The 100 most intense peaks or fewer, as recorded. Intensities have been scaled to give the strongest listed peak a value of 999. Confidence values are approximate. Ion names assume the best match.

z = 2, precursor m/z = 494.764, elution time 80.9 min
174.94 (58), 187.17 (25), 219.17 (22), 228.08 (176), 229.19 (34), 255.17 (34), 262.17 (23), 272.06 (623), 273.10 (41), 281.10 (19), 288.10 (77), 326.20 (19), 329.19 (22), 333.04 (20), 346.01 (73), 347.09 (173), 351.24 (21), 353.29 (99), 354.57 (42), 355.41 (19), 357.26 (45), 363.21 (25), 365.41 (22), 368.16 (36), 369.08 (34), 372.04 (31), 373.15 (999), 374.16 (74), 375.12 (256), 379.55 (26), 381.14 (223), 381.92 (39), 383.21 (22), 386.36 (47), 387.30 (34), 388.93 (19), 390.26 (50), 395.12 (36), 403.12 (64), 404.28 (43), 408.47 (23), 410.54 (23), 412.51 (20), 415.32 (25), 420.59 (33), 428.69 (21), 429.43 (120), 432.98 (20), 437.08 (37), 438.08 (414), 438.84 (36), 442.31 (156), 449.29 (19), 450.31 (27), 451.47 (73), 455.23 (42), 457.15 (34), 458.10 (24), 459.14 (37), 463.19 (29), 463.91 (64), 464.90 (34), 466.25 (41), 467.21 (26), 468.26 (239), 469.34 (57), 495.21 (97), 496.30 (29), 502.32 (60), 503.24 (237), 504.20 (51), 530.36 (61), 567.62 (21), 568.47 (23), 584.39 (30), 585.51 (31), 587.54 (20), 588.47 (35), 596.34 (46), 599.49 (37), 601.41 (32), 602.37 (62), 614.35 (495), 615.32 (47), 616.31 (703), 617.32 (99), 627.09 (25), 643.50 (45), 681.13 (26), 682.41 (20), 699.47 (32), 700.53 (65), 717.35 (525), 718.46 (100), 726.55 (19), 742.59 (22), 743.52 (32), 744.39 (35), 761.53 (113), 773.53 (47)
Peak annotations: y2 +PR 272.06, y3 +T 373.15, y5 +QI 614.35, y6 +F 761.53, y6^2 381.14, y7^2 +N 438.08, b2 +[+42.0106]-AN 228.08, b3 +F 375.12, b4 +Q 503.24, b5 +I 616.31, b6 +T 717.35, y2-NH3 255.17, y4-H2O 468.26, y5-H2O 596.34, y6-NH3 744.39, y7-H2O^2 429.43, a3 347.09, y3 iso1 374.16, b4 iso1 504.20, y5 iso1 615.32, b5 iso1 617.32, b6 iso1 718.46
Sequence: [+42.0106]-ANFQITPR (almost certain, 99%)
Modifications: acetylation on the N-terminus; Chemical formula: C44H69N13O13; Theoretical neutral mass: 987.5138 Da; Share of listed intensity explained: 66%; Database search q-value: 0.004; Measured neutral mass: 987.513 Da; Order not shown by the fragments: P7-R8

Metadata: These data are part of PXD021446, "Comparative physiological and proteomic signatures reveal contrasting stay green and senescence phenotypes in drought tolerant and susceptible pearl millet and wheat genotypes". Organisms in this study: Triticum aestivum and [Pennisetum] glaucum subsp. monodii. SDS/phenol protein extraction, SDS-PAGE pre-fractionation, in-gel trypsin digestion; 1 µg peptides on EASY-Spray C18 50 cm column, 90 min gradient, nESI-MS/MS on LTQ Orbitrap Elite, top-20 CID data-dependent acquisition; NSAF label-free quantification. Conditions of this sample: extract: total protein, SDS-PAGE pre-fractionated, in-gel tryptic digest. The peptides result from digestion with trypsin. Precursors were fragmented using CID; instrument: LTQ Orbitrap Elite. Fragments were measured at unit resolution, so match them within 0.5 m/z.